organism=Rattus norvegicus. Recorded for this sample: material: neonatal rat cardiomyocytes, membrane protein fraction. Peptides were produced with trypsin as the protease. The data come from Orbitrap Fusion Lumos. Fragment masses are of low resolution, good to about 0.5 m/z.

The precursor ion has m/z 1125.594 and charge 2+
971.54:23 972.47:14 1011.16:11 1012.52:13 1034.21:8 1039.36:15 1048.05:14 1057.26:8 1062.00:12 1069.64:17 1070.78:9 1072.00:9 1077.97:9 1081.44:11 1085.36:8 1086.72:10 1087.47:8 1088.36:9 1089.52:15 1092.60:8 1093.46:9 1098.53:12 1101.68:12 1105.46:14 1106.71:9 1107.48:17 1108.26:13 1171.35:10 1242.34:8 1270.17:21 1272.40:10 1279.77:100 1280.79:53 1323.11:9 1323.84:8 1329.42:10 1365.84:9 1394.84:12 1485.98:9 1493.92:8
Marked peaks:
  1012.52 y9
  1069.64 y10 +G
  1279.77 y12 +PL
  1394.84 y13 +D
  1493.92 y14 +V
  971.54 b9
  972.47 b9 isotope
  1070.78 y10 isotope
  1280.79 y12 isotope
Match: MGLVDQLVDPLGPGIKSPEER [0.90]
PTMs: none; Cleavages seen: 5 of 20; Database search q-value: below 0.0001; Measured neutral mass: 2249.173 Da